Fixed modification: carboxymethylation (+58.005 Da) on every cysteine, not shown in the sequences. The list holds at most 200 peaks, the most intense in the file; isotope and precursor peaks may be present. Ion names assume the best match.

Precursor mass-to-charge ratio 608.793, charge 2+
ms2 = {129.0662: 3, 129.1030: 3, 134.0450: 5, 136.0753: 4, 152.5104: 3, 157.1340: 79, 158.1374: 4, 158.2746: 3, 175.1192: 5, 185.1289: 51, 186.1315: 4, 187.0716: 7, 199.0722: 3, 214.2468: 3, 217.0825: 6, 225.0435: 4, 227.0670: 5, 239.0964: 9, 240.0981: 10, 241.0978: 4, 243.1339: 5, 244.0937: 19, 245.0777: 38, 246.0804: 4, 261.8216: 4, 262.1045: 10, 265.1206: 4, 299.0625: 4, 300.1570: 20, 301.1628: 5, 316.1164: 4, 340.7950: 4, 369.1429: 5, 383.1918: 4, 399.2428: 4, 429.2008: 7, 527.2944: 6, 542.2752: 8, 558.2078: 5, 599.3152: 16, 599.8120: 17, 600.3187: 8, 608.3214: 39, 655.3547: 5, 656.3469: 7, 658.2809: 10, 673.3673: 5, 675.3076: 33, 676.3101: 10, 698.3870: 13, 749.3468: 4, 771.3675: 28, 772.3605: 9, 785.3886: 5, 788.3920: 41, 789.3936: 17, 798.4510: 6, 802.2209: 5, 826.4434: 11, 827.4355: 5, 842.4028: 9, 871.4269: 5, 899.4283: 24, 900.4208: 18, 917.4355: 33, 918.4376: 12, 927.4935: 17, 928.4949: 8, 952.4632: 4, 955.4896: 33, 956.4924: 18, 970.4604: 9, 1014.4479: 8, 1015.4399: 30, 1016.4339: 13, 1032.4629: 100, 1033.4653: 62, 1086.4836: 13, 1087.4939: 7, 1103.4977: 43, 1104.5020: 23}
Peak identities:
134.0450 y1
262.1045 y2
675.3076 y5
788.3920 y6
917.4355 y7
1032.4629 y8
1103.4977 y9
185.1289 b2
300.1570 b3
429.2008 b4
698.3870 b6
826.4434 b7
955.4896 b8
244.0937 y2-H2O
245.0777 y2-NH3
658.2809 y5-NH3
771.3675 y6-NH3
899.4283 y7-H2O
1014.4479 y8-H2O
1015.4399 y8-NH3
1086.4836 y9-NH3
157.1340 a2
798.4510 a7
927.4935 a8
187.0716 AD internal
243.1339 EL internal
316.1164 ADE internal
527.2944 ELRQ internal
158.1374 a2 isotope
186.1315 b2 isotope
246.0804 y2-NH3 isotope
301.1628 b3 isotope
676.3101 y5 isotope
789.3936 y6 isotope
918.4376 y7 isotope
928.4949 a8 isotope
956.4924 b8 isotope
1033.4653 y8 isotope
1087.4939 y9-NH3 isotope
1104.5020 y9 isotope
Rank 1: LADELRQEQD
P(correct): 99%
Chemical formula: C49H81N15O21
Theoretical neutral mass: 1215.5731 Da
Share of listed intensity explained: 75%
Bonds covered: 9 of 9
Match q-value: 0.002
Peptide ends: one end was not made by the enzyme
Residues whose order the peaks leave open: none

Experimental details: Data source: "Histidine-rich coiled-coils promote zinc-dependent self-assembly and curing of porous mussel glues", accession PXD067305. Species: Mytilus edulis. Peptides were generated by digestion with trypsin. Measurements were performed with Orbitrap Fusion as the instrument.